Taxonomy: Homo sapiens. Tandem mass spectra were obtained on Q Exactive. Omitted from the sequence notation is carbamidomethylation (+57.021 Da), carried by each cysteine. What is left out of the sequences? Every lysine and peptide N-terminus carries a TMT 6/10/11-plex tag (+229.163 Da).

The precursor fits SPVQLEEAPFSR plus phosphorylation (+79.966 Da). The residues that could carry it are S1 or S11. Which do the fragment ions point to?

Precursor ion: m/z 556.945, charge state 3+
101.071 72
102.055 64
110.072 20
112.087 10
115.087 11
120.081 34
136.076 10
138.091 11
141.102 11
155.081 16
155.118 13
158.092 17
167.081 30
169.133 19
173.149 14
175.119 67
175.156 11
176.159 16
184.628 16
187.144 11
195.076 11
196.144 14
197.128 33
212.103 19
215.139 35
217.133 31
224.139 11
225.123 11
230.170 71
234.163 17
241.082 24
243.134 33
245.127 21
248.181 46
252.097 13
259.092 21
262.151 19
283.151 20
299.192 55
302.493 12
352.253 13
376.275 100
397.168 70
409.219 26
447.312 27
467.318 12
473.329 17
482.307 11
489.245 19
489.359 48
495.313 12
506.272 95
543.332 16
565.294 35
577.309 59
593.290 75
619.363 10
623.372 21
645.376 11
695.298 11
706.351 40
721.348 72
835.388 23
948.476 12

S[+79.9663]PVQLEEAPFSR, with S1 as the site. A fit to y4 at 506.272, b3 at 593.290 and b4 at 721.348 is obtained with S1 and not with S11.

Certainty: firm
Fragment matches: 175.12 y1; 262.15 y2; 409.22 y3; 506.27 y4; 577.31 y5; 706.35 y6; 835.39 y7; 948.48 y8; 397.17 b1; 593.29 b3; 721.35 b4; 158.09 y1-NH3; 245.13 y2-NH3; 489.25 y4-NH3; 495.31 b3-H3PO4; 623.37 b4-H3PO4; 565.29 a3; 101.07 Imm-Q; 102.06 Imm-E; 112.09 Imm-R-NH3; 120.08 Imm-F; 230.17 tag ion